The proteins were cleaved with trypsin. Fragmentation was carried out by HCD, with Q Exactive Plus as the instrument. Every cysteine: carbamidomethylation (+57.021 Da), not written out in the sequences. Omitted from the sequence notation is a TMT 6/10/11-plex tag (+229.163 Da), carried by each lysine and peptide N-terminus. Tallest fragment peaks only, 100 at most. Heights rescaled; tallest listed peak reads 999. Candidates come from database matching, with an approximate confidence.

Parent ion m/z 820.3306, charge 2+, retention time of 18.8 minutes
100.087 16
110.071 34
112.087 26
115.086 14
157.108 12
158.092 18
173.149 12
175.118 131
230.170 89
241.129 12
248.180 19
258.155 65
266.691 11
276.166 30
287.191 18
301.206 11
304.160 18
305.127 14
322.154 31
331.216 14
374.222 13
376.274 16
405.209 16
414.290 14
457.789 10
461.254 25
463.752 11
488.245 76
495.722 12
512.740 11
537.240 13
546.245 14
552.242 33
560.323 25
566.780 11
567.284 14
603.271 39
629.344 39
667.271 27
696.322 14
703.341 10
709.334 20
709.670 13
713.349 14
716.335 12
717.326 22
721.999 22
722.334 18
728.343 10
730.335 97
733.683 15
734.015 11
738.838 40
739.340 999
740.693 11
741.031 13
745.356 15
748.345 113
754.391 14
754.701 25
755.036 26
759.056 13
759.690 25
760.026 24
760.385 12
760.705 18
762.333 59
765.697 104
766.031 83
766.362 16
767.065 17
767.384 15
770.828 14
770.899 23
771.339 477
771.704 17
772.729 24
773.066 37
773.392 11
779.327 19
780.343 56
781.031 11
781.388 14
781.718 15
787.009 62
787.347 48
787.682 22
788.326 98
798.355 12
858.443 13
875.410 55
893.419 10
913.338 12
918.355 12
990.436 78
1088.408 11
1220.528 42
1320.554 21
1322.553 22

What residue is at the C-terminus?
Arginine, i.e. R.

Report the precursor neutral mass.
Neutral mass: 1638.647 Da; formula: (m/z − 1.00728) × 2.

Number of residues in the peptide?
The peptide has 12 residues.

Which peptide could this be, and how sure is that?
- GSSVS(ph)MDDTEM(ox)R, 0.99

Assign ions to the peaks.
imm. R-NH3 112.087, y1-H2O 157.108, y1-NH3 158.092, y1 175.118, tag ion 230.170, y2-CH4SO 258.155, b1 287.191, y2-NH3 305.127, y2 322.154, b2 374.222, b3 461.254, y4-CH4SO 488.245, y4 552.242, b4 560.323, y5-CH4SO 603.271, b5-H3PO4 629.344, y5 667.271, b6-H3PO4 760.385, p-H3PO4^2 771.339, p-CH4SO^2 788.326, b7-H3PO4 875.410, y7 913.338, b8-H3PO4 990.436, b8 1088.408, b10-H3PO4 1220.528

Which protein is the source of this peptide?
Vesicle-associated membrane protein-associated protein A (vapa, A0AC36K3U2), residues 157 to 168.

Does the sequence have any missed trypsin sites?
No, none.

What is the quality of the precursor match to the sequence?
Error -0.2 ppm vs. calculated m/z 820.3307.